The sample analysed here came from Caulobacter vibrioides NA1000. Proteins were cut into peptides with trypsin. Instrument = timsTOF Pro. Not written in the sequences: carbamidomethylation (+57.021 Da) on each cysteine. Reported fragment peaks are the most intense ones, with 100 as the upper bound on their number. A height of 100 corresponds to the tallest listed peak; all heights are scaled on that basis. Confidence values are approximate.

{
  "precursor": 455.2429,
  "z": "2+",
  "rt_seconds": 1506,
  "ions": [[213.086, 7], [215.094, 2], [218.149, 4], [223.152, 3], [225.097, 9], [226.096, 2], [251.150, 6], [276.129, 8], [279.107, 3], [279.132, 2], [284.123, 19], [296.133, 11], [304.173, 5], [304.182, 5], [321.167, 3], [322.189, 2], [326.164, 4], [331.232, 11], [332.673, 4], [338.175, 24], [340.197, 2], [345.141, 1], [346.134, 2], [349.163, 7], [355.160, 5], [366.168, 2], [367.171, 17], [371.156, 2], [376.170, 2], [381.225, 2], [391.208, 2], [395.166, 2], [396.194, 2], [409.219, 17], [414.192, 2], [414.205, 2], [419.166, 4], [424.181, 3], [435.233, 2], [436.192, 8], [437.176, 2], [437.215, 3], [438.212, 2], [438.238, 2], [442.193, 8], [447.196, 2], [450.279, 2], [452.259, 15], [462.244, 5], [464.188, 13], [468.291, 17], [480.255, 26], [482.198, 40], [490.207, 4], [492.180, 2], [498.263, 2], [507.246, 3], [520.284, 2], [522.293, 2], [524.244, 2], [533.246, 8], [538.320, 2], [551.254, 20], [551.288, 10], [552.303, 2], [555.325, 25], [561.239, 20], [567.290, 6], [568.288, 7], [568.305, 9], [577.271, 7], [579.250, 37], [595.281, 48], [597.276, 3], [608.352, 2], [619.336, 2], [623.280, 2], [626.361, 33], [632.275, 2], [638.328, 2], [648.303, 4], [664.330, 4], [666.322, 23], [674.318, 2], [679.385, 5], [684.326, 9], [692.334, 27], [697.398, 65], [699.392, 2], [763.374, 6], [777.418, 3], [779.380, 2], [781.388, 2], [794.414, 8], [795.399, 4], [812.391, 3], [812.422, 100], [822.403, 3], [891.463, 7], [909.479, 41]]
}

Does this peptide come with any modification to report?
None.

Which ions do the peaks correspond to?
213.086 [b2+], 218.149 [y2+], 223.152 [internal-HL-CO], 225.097 [internal-SH], 251.150 [internal-HL], 284.123 [b3+], 296.133 [internal-ASH], 331.232 [y3+], 340.197 [y7-H2O++], 345.141 [internal-DAAS], 355.160 [b4+], 367.171 [internal-AASH], 409.219 [internal-ASHL], 424.181 [b5-H2O+], 442.193 [b5+], 450.279 [y4-H2O+], 468.291 [y4+], 551.254 [a6+], 555.325 [y5+], 561.239 [b6-H2O+], 579.250 [b6+], 608.352 [y6-H2O+], 626.361 [y6+], 674.318 [b7-H2O+], 679.385 [y7-H2O+], 692.334 [b7+], 697.398 [y7+], 763.374 [b8+], 794.414 [y8-H2O+], 795.399 [y8-NH3+], 812.422 [y8+], 909.479 [precursor+]

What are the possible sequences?
PDAASHLAK (prob. 0.99)

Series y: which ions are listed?
y2, y3, y4, y5, y6, y7 and y8.